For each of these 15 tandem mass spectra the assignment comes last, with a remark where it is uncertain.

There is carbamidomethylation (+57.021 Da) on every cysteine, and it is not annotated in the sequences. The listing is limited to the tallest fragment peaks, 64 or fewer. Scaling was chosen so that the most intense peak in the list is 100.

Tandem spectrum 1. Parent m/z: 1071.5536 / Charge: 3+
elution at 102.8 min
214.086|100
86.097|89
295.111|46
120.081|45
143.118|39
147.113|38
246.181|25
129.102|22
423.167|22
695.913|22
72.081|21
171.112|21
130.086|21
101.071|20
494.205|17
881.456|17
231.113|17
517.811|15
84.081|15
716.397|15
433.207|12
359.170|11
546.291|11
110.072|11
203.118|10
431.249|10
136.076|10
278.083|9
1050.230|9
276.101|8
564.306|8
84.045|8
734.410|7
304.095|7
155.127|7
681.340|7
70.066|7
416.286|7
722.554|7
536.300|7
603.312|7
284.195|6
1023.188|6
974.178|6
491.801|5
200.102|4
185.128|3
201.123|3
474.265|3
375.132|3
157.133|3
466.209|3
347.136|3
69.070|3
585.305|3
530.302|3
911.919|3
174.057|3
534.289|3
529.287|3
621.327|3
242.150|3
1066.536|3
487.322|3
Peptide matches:
1) FM(ox)QASEDLLKEHYVDLKDRPFFAGLVK (0.90)
Elemental formula: C148H226N36O42S
Source protein: Nucleoside diphosphate kinase A (NME1, P15531)
Protein positions: 40-66
Organism: Homo sapiens
Measured neutral mass: 3211.639 Da
Annotation:
147.113: y1 +K
246.181: y2 +V
416.286: y4 +GL
487.322: y5 +A
517.811: y9 2+
695.913: y12 2+ +LKD
295.111: b2 +FM(ox)
423.167: b3 +Q
494.205: b4 +A
911.919: b15 2+
129.102: y1-H2O
130.086: y1-NH3
431.249: y8-NH3 2+
231.113: b2-CH4SO
359.170: b3-CH4SO
466.209: a4
143.118: internal-GL-CO
171.112: internal-GL
200.102: internal-QA
242.150: internal-AGL
276.101: internal-M(ox)Q
347.136: internal-M(ox)QA
70.066: immonium P
72.081: immonium V
84.045: immonium E-H2O
84.081: immonium K-NH3
86.097: immonium L/I
101.071: immonium Q
110.072: immonium H
120.081: immonium F
136.076: immonium Y

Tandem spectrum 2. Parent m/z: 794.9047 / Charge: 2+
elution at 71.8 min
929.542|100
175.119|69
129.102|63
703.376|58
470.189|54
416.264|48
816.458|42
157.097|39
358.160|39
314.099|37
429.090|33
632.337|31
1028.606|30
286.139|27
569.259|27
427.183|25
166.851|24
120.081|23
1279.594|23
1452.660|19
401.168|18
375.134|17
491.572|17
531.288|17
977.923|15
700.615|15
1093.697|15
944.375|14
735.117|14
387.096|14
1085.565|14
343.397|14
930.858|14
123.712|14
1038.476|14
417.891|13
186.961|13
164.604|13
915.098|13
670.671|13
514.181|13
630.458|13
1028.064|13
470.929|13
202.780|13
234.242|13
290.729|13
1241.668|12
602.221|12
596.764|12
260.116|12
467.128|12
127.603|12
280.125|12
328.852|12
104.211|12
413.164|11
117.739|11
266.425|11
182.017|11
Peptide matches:
1) (carb)-LEDCVLLATDVAAR (0.99)
Elemental formula: C66H113N19O24S
Source protein: ATP-dependent RNA helicase DDX24 (DDX24, Q9GZR7)
Protein positions: 636-649
Organism: Homo sapiens
Measured neutral mass: 1587.795 Da
Annotation:
175.119: y1 +R
416.264: y4 +VAA
531.288: y5 +D
632.337: y6 +T
703.376: y7 +A
816.458: y8 +L
929.542: y9 +L
1028.606: y10 +V
157.097: b1 +(carb)-L
286.139: b2 +E
401.168: b3 +D
129.102: a1
375.134: internal-DCV

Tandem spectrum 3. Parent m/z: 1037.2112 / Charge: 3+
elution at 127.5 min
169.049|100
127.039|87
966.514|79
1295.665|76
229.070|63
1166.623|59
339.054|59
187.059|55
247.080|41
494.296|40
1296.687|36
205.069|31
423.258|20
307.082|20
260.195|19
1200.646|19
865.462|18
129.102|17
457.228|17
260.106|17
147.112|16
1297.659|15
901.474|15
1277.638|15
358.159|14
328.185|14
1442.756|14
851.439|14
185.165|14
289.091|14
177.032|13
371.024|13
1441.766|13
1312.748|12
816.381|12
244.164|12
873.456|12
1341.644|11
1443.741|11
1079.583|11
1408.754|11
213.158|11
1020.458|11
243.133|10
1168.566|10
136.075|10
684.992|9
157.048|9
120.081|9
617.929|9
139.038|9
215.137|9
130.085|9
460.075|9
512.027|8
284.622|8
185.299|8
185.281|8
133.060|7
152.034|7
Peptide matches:
1) VLDELTLTKADLEMQIESLTEELAYLK picked at isotope +1 (0.80)
2) VLDELTLTKADLEMQ(deam)IESLTEELAYLK (0.10)
Source protein: Keratin, type I cytoskeletal 10 (KRT10, P13645)
Protein positions: 258-284
Organism: Homo sapiens
Measured neutral mass: 3108.612 Da (M+1 peak)
Annotation, taking the likeliest candidate:
147.112: y1 +K
260.195: y2 +L
423.258: y3 +Y
494.296: y4 +A
865.462: y7 +EEL
966.514: y8 +T
1079.583: y9 +L
1166.623: y10 +S
1295.665: y11 +E
1408.754: y12 +I
213.158: b2 +VL
328.185: b3 +D
457.228: b4 +E
1441.766: b13
129.102: y1-H2O
130.085: y1-NH3
185.165: a2
358.159: internal-LDE
136.075: immonium Y

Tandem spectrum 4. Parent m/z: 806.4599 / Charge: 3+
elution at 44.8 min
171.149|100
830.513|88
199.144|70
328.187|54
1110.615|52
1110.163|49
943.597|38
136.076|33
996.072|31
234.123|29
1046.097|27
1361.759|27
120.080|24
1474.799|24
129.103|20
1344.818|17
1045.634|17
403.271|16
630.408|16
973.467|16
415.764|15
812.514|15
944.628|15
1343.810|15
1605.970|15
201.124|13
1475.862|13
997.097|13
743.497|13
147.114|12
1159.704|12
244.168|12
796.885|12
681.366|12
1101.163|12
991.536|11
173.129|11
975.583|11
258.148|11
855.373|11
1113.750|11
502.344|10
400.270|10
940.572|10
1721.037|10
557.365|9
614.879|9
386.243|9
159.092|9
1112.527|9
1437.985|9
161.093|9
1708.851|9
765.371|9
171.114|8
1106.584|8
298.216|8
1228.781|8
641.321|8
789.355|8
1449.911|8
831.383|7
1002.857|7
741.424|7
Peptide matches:
1) VVEVGSKIYVDDGLISLQVKQK (0.90)
Elemental formula: C109H185N27O34
Source protein: Pyruvate kinase PKM (PKM, P14618)
Protein positions: 167-188
Organism: Homo sapiens
Measured neutral mass: 2416.358 Da
Annotation:
147.114: y1 +K
403.271: y3 +KQ
502.344: y4 +V
630.408: y5 +Q
743.497: y6 +L
830.513: y7 +S
415.764: y7 2+
943.597: y8 +I
557.365: y10 2+ +GL
614.879: y11 2+ +D
996.072: y18 2+
199.144: b2 +VV
328.187: b3 +E
681.366: b13 2+
1474.799: b14 +L
129.103: y1-H2O
258.148: y2-NH3
386.243: y3-NH3
812.514: y7-H2O
171.149: a2
171.114: internal-GL
173.129: internal-IS-CO
201.124: internal-IS
136.076: immonium Y

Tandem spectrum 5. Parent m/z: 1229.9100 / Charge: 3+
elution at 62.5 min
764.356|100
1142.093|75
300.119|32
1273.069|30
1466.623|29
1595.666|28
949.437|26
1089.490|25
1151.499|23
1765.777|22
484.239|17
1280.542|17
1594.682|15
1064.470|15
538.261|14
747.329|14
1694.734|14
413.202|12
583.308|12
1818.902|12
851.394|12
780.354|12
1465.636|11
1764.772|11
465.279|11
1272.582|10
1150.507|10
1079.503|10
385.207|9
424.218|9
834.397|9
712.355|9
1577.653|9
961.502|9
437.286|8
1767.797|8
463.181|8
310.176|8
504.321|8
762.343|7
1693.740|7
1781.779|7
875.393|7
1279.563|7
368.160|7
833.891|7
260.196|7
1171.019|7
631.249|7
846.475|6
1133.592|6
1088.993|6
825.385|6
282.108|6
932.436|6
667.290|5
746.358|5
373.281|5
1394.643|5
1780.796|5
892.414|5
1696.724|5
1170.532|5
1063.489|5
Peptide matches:
1) NQVSLTCLVKGFYPSDIAVEWESN(deam)GQPENNYK (0.99)
Elemental formula: C163H243N41O55S
Measured neutral mass: 3686.708 Da
Annotation:
310.176: y2 +YK
424.218: y3 +N
538.261: y4 +N
764.356: y6 +PE
892.414: y7 +Q
949.437: y8 +G
1064.470: y9 +N(deam)
1151.499: y10 +S
1280.542: y11 +E
1466.623: y12 +W
1595.666: y13 +E
1694.734: y14 +V
1765.777: y15 +A
1089.490: y19 2+
1171.019: y20 2+ +Y
1273.069: y22 2+ +GF
746.358: y6-H2O
747.329: y6-NH3
875.393: y7-NH3
1577.653: y13-H2O
282.108: internal-PSD-H2O
300.119: internal-PSD
368.160: internal-GFY
413.202: internal-PSDI
463.181: internal-YPSD
484.239: internal-PSDIA
583.308: internal-PSDIAV

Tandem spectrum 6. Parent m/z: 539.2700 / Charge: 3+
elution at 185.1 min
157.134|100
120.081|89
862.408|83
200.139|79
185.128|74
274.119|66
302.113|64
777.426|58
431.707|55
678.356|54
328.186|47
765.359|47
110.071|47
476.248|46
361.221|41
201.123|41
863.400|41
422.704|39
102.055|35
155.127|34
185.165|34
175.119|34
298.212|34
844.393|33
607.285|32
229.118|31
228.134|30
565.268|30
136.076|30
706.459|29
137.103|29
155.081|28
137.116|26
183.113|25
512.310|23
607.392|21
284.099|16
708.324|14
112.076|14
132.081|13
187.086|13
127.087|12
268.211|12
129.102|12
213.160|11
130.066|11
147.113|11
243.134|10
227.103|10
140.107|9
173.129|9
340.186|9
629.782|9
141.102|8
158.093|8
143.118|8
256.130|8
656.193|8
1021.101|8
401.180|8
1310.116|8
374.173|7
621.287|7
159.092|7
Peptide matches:
1) (ac)-AALVDLEPGTMDSVR (0.99)
Elemental formula: C68H114N18O25S
Source protein: Tubulin beta-6 chain (TUBB6, Q9BUF5)
Protein positions: 63-77
Organism: Homo sapiens
Measured neutral mass: 1614.788 Da
Annotation:
175.119: y1 +R
361.221: y3 +SV
476.248: y4 +D
607.285: y5 +M
708.324: y6 +T
765.359: y7 +G
862.408: y8 +P
431.707: y8 2+
158.093: y1-NH3
374.173: y7-H2O 2+
844.393: y8-H2O
422.704: y8-H2O 2+
256.130: internal-PGT
328.186: internal-LVD
340.186: internal-LEP
102.055: immonium E

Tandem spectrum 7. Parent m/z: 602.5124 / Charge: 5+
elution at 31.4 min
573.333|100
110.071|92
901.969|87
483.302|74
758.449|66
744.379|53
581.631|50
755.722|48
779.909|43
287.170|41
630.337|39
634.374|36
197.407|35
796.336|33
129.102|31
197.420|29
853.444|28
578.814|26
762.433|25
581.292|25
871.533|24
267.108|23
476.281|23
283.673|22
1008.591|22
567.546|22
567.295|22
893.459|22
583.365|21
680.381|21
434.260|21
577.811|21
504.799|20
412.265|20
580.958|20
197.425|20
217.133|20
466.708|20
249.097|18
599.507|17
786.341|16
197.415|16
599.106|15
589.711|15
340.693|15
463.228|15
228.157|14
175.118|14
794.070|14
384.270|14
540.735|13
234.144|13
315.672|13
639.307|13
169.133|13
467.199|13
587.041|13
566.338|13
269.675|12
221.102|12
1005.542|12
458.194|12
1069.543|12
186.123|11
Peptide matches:
1) VRGVAM(ox)NPVEHPFGGGNHQHIGKPSTIR (0.99)
Elemental formula: C130H206N44O37S
Source protein: Large ribosomal subunit protein uL2 (RPL8, P62917)
Protein positions: 199-226
Organism: Homo sapiens
Measured neutral mass: 3007.526 Da
Annotation:
175.118: y1 +R
476.281: y4 +STI
573.333: y5 +P
287.170: y5 2+
758.449: y7 +GK
871.533: y8 +I
1008.591: y9 +H
504.799: y9 2+
779.909: y15 2+
853.444: y16 2+ +F
901.969: y17 2+ +P
755.722: y21 3+
412.265: b4
483.302: b5 +A
630.337: b6 +M(ox)
315.672: b6 2+
744.379: b7 +N
1069.543: b10 +PVE
186.123: y3-H2O 2+
893.459: y17-NH3 2+
566.338: b6-CH4SO
680.381: b7-CH4SO
1005.542: b10-CH4SO
384.270: a4
589.711: parent-CH4SO 5+
599.106: parent-NH3 5+
249.097: internal-EH-H2O
267.108: internal-EH
463.228: internal-PVEH
110.071: immonium H

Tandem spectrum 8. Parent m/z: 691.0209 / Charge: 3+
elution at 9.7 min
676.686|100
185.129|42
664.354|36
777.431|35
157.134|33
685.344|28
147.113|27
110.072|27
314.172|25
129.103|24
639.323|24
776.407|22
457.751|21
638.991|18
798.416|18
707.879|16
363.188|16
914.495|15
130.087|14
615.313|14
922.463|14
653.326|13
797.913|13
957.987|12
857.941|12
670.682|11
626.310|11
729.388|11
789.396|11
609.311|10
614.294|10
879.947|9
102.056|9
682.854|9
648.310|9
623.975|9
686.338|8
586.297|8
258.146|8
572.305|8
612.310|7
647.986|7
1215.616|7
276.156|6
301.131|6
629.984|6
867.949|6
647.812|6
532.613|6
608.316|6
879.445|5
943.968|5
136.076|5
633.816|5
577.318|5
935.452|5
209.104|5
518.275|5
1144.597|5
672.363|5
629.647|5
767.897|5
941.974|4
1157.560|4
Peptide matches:
1) (carb)-LAEYHAKATEHLSTLSEK (0.98)
Elemental formula: C90H143N25O31
Source protein: Apolipoprotein A-I (APOA1, P02647)
Protein positions: 213-230
Organism: Homo sapiens
Measured neutral mass: 2070.041 Da
Annotation:
147.113: y1 +K
276.156: y2 +E
363.188: y3 +S
577.318: y5 +TL
664.354: y6 +S
777.431: y7 +L
914.495: y8 +H
457.751: y8 2+
1144.597: y10 +TE
1215.616: y11 +A
608.316: y11 2+
672.363: y12 2+ +K
707.879: y13 2+ +A
776.407: y14 2+ +H
857.941: y15 2+ +Y
922.463: y16 2+ +E
615.313: y16 3+
957.987: y17 2+ +A
638.991: y17 3+
1157.560: b10
647.812: b11 2+ +H
130.087: y1-NH3
258.146: y2-H2O
767.897: y14-NH3 2+
789.396: b14-H2O 2+
129.103: a1
685.344: parent-NH3 3+
209.104: internal-HA
301.131: internal-YH
102.056: immonium E
110.072: immonium H
136.076: immonium Y
639.323: y17 3+ isotope
648.310: b11 2+ isotope

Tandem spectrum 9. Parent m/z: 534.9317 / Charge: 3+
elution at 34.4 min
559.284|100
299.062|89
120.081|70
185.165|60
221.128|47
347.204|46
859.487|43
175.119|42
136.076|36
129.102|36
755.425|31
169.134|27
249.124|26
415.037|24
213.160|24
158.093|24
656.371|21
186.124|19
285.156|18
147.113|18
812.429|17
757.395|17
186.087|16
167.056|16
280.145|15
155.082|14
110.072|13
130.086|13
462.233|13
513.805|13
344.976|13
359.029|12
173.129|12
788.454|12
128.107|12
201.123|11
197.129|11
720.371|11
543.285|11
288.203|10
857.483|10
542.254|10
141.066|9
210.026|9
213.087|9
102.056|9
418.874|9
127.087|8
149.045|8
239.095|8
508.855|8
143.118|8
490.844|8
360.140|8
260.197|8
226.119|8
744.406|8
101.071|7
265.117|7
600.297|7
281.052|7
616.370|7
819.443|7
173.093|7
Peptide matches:
1) NAVTQ(deam)EFGPVPDTAR (0.90)
2) NAVTQEFGPVPDTAR picked at isotope +1 (0.10)
Elemental formula: C69H107N19O25
Source protein: Aconitate hydratase, mitochondrial (ACO2, Q99798)
Protein positions: 634-648
Organism: Homo sapiens
Measured neutral mass: 1601.773 Da
Annotation, taking the likeliest candidate:
175.119: y1 +R
347.204: y3 +TA
462.233: y4 +D
559.284: y5 +P
280.145: y5 2+
812.429: y8 +GPV
186.087: b2 +NA
285.156: b3 +V
542.254: y5-NH3
158.093: a2
360.140: internal-TQ(deam)E
102.056: immonium E
120.081: immonium F

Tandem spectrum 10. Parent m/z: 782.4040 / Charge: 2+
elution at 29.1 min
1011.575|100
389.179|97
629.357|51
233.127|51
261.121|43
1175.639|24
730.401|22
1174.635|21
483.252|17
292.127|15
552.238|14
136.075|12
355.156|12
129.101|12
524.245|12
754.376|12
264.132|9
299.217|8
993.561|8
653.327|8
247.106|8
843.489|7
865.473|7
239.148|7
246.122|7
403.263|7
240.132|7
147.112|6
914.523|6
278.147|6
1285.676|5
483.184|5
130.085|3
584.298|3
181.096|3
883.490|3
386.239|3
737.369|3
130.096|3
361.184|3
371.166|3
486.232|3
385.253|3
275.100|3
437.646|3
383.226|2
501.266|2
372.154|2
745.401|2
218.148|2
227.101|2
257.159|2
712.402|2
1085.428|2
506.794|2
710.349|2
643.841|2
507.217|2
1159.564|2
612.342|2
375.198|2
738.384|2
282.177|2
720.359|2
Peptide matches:
1) PYQYPALTPEQKK picked at isotope +1 (0.90)
Elemental formula: C73H111N17O21
Source protein: Fructose-bisphosphate aldolase A (ALDOA, P04075)
Protein positions: 2-14
Organism: Homo sapiens
Measured neutral mass: 1562.793 Da (M+1 peak)
Annotation:
147.112: y1 +K
403.263: y3 +QK
629.357: y5 +PE
730.401: y6 +T
843.489: y7 +L
914.523: y8 +A
1011.575: y9 +P
1174.635: y10 +Y
261.121: b2 +PY
389.179: b3 +Q
552.238: b4 +Y
129.101: y1-H2O
130.085: y1-NH3
385.253: y3-H2O
386.239: y3-NH3
993.561: y9-H2O
1285.676: y11-NH3
371.166: b3-H2O
372.154: b3-NH3
233.127: a2
361.184: a3
524.245: a4
227.101: internal-PE
257.159: internal-QK
264.132: internal-YQ-CO
282.177: internal-PAL
292.127: internal-YQ
355.156: internal-PEQ
383.226: internal-PALT
483.252: internal-PEQK
136.075: immonium Y
1175.639: y10 isotope

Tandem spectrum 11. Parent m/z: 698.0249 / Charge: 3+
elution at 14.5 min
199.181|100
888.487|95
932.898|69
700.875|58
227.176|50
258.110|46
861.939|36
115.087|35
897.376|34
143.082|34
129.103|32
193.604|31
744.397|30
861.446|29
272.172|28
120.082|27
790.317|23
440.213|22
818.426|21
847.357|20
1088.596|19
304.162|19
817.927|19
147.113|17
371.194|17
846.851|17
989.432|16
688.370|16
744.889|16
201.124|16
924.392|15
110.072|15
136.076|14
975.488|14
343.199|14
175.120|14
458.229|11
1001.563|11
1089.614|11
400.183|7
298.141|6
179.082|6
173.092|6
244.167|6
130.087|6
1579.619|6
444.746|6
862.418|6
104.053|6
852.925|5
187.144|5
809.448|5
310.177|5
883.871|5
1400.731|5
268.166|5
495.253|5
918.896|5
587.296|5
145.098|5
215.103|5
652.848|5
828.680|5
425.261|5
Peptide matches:
1) (carb)-VDLSFSPSQSLPASHAHLR (0.99)
Elemental formula: C91H142N28O29
Source protein: Alpha-2-macroglobulin (A2M, P01023)
Protein positions: 568-586
Organism: Homo sapiens
Measured neutral mass: 2091.053 Da
Annotation:
175.120: y1 +R
425.261: y3 +HL
888.487: y8
444.746: y8 2+
1001.563: y9 +L
1088.596: y10 +S
1400.731: y13 +PSQ
700.875: y13 2+
744.397: y14 2+ +S
817.927: y15 2+ +F
861.446: y16 2+ +S
975.488: y18 2+ +DL
143.082: b1 +(carb)-V
258.110: b2 +D
371.194: b3 +L
458.229: b4 +S
852.925: y16-NH3 2+
440.213: b4-H2O
115.087: a1
343.199: a3
201.124: internal-LS
400.183: internal-SPSQ
110.072: immonium H
120.082: immonium F
818.426: y15 2+ isotope

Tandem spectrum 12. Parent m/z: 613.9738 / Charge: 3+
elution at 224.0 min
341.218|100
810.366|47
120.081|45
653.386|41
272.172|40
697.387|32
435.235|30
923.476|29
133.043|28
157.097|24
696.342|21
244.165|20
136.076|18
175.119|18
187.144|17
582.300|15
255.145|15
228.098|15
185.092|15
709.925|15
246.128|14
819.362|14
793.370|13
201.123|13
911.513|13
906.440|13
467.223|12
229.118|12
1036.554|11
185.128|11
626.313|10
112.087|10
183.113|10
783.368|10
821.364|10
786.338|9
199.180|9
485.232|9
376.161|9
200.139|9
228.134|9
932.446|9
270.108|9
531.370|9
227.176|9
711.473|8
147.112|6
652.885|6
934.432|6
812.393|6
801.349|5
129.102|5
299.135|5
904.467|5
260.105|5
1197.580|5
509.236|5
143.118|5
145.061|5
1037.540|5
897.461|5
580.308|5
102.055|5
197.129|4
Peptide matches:
1) (ac)-SGTASVVCLLNNFYPR (0.90)
Elemental formula: C81H126N22O25S
Measured neutral mass: 1838.900 Da
Annotation:
175.119: y1 +R
272.172: y2 +P
435.235: y3 +Y
582.300: y4 +F
696.342: y5 +N
923.476: y7 +LN
1036.554: y8 +L
255.145: y2-NH3
793.370: y6-NH3
906.440: y7-NH3
270.108: b3-H2O
626.313: b7-H2O
786.338: b8-H2O
102.055: a1
341.218: internal-LLN
376.161: internal-NNF
112.087: immonium R-NH3
120.081: immonium F
133.043: immonium C(cam)
136.076: immonium Y

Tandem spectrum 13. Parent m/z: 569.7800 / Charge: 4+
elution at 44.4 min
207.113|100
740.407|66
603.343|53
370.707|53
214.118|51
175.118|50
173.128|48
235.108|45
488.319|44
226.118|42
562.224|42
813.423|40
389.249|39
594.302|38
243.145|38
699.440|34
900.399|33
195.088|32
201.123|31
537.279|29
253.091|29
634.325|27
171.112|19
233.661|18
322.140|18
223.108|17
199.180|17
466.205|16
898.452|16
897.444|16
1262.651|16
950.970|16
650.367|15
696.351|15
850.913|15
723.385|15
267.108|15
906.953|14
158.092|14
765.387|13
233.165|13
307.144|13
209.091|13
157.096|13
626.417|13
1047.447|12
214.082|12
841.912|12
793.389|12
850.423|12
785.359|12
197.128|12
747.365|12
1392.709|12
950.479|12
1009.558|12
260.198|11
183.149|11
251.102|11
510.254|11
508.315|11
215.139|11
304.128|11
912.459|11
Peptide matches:
1) (carb)-VAYSLNGHEFDFIHDVNKK (0.90)
Elemental formula: C103H150N28O31
Source protein: Lactadherin (MFGE8, Q08431)
Protein positions: 160-178
Organism: Homo sapiens
Measured neutral mass: 2275.091 Da
Annotation:
389.249: y3 +NKK
488.319: y4 +V
603.343: y5 +D
740.407: y6 +H
370.707: y6 2+
1262.651: y10
696.351: y11 2+ +E
510.254: y12 3+ +H
793.389: y13 2+ +G
850.423: y14 2+ +N
906.953: y15 2+ +L
950.479: y16 2+ +S
214.118: b2 +(carb)-VA
723.385: y6-NH3
841.912: y14-NH3 2+
898.452: y15-NH3 2+
304.128: internal-AYS-H2O
322.140: internal-AYS
466.205: internal-HDVN

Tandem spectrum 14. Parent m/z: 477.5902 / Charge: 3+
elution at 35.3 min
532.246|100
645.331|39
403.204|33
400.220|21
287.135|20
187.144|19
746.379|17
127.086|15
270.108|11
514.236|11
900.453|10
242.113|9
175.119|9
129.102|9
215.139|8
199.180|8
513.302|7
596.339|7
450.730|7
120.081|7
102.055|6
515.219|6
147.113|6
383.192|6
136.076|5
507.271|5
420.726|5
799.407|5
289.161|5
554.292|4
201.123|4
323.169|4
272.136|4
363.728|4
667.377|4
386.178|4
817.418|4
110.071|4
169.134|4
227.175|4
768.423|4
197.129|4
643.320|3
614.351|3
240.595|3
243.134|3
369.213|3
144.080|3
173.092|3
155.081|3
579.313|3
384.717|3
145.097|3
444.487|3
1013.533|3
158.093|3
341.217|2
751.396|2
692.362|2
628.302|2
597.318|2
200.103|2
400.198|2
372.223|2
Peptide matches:
1) (carb)-DKILTATIENNR (0.99)
Elemental formula: C59H103N19O22
Source protein: Keratin, type I cytoskeletal 13 (KRT13, P13646)
Protein positions: 164-175
Organism: Homo sapiens
Measured neutral mass: 1429.749 Da
Annotation:
175.119: y1 +R
289.161: y2 +N
403.204: y3 +N
532.246: y4 +E
645.331: y5 +I
323.169: y5 2+
746.379: y6 +T
817.418: y7 +A
287.135: b2 +(carb)-DK
400.220: b3 +I
513.302: b4 +L
614.351: b5 +T
158.093: y1-NH3
272.136: y2-NH3
386.178: y3-NH3
514.236: y4-H2O
515.219: y4-NH3
628.302: y5-NH3
799.407: y7-H2O
900.453: y8-H2O
450.730: y8-H2O 2+
1013.533: y9-H2O
507.271: y9-H2O 2+
270.108: b2-NH3
383.192: b3-NH3
596.339: b5-H2O
597.318: b5-NH3
667.377: b6-H2O
768.423: b7-H2O
384.717: b7-H2O 2+
372.223: a3
145.097: internal-TA-CO
155.081: internal-TA-H2O
173.092: internal-TA
187.144: internal-LT-CO
197.129: internal-LT-H2O
199.180: internal-IL-CO
215.139: internal-LT
227.175: internal-IL
243.134: internal-IE
102.055: immonium E

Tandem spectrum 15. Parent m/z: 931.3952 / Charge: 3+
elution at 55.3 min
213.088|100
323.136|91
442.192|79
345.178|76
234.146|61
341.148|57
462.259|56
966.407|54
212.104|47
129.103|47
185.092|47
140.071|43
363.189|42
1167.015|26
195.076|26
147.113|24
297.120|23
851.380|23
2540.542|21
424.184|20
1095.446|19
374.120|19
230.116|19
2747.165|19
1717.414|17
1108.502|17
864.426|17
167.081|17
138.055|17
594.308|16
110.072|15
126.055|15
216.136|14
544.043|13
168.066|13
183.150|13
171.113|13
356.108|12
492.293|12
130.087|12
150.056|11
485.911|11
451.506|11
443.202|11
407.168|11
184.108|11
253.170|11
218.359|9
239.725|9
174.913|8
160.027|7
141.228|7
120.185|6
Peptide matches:
1) ETQTPLATHQSEEDEEDEEMVESK picked at isotope +1 (0.80)
2) ETQTPLATHQ(deam)SEEDEEDEEMVESK (0.10)
Source protein: Cytoplasmic dynein 1 intermediate chain 1 (DYNC1I1, O14576)
Protein positions: 169-192
Organism: Homo sapiens
Measured neutral mass: 2791.164 Da (M+1 peak)
Annotation, taking the likeliest candidate:
147.113: y1 +K
234.146: y2 +S
363.189: y3 +E
462.259: y4 +V
851.380: y7 +EEM
966.407: y8 +D
1095.446: y9 +E
129.103: y1-H2O
130.087: y1-NH3
216.136: y2-H2O
345.178: y3-H2O
213.088: b2-H2O
341.148: b3-H2O
442.192: b4-H2O
212.104: internal-TQ-H2O
230.116: internal-TQ
356.108: internal-EED-H2O
374.120: internal-EED
110.072: immonium H

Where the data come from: Organism(s): Homo sapiens. Cleaved with trypsin. Fragmentation type: HCD.